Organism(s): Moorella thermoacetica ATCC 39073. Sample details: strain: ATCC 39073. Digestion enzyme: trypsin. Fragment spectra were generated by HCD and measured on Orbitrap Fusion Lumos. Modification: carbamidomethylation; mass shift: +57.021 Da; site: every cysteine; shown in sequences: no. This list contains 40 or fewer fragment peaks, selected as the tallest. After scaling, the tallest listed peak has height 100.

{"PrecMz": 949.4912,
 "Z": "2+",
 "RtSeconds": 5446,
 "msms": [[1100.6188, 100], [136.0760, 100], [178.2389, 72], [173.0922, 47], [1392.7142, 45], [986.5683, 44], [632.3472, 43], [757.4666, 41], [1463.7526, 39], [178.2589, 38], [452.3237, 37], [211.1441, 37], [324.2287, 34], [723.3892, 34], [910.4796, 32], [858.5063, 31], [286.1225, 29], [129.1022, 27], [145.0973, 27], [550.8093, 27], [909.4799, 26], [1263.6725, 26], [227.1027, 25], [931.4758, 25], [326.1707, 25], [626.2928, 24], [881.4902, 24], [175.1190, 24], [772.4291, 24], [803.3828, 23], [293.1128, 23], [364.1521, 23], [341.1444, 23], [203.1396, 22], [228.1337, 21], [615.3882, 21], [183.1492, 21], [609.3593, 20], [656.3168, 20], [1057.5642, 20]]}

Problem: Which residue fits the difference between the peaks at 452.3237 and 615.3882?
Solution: A residue mass of 163.0633, that of tyrosine (Y), matches the observed gap of 163.0645.

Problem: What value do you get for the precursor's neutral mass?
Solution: Using (m/z − 1.00728) × 2, the mass is 1896.968 Da.

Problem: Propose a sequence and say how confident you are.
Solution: KPLLYAATGANYEAMTAL, 0.99

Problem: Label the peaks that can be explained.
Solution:
136.0760 → imm(Y)
145.0973 → AT-CO internal
173.0922 → AT internal
183.1492 → PL-CO internal
203.1396 → y2
211.1441 → PL internal
293.1128 → YE internal
324.2287 → PLL internal
364.1521 → YEA internal
452.3237 → b4
550.8093 → b11 2+
615.3882 → b5
632.3472 → b12 2+
757.4666 → b7
858.5063 → b8
986.5683 → b10
1100.6188 → b11
1263.6725 → b12
1392.7142 → b13
1463.7526 → b14

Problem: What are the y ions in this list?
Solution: y2.